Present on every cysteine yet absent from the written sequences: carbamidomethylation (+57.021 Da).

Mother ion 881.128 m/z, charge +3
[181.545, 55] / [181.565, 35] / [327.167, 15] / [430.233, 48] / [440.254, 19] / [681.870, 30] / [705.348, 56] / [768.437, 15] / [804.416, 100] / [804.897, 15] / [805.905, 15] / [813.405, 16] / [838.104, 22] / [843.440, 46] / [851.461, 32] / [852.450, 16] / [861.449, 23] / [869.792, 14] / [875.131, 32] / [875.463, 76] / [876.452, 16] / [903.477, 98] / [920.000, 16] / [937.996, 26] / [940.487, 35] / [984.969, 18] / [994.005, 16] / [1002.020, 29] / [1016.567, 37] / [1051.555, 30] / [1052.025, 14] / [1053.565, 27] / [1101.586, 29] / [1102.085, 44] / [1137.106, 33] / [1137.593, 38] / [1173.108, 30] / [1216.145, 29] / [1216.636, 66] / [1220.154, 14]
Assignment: LPSAATVQGDLKNDNTLVVSSTPEGK (90%)
Mods: none
Monoisotopic mass: 2640.3606 Da
Bonds covered: 12 of 25
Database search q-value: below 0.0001
Protein's organism: Mus musculus
Measured neutral mass: 2640.362 Da
Order not shown by the fragments: S3-A4, T6-Q8, G9-D10, K12-T16, S20-T22, P23-K26
Ion assignments:
[181.545, 55] none / [181.565, 35] none / [327.167, 15] PSAA internal / [430.233, 48] y4 / [440.254, 19] b5 / [681.870, 30] none / [705.348, 56] y7 / [768.437, 15] b8 / [804.416, 100] y8 / [804.897, 15] b16-NH3²⁺ / [805.905, 15] none / [813.405, 16] b16²⁺ / [838.104, 22] none / [843.440, 46] y25³⁺ / [851.461, 32] y16²⁺ / [852.450, 16] none / [861.449, 23] b17-NH3²⁺ / [869.792, 14] none / [875.131, 32] prec-H2O³⁺ / [875.463, 76] prec-NH3³⁺ / [876.452, 16] none / [903.477, 98] y9 / [920.000, 16] none / [937.996, 26] none / [940.487, 35] b10 / [984.969, 18] none / [994.005, 16] none / [1002.020, 29] none / [1016.567, 37] y10 / [1051.555, 30] none / [1052.025, 14] none / [1053.565, 27] b11 / [1101.586, 29] y21²⁺ / [1102.085, 44] y21²⁺ 13C / [1137.106, 33] y22²⁺ / [1137.593, 38] none / [1173.108, 30] none / [1216.145, 29] y24²⁺ / [1216.636, 66] y24²⁺ 13C / [1220.154, 14] none

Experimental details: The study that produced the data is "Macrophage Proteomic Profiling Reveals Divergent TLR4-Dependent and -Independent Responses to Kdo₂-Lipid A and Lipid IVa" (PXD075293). Sample species: Mus musculus. Immortalized mouse bone-marrow-derived macrophages were stimulated with hexa-acylated Kdo2-lipid A or tetra-acylated lipid IVa extracellularly, by transfection, or by Pam3CSK4 priming followed by transfection (non-canonical inflammasome stimulation), and profiled by label-free proteomics. These runs are a pilot comparing acyloxyacyl hydrolase (AOAH) knockout and wild-type macrophages under double stimulation with Kdo2-lipid A. Digestion was done with trypsin. Tandem mass spectra were obtained on LTQ Orbitrap Elite by means of HCD fragmentation.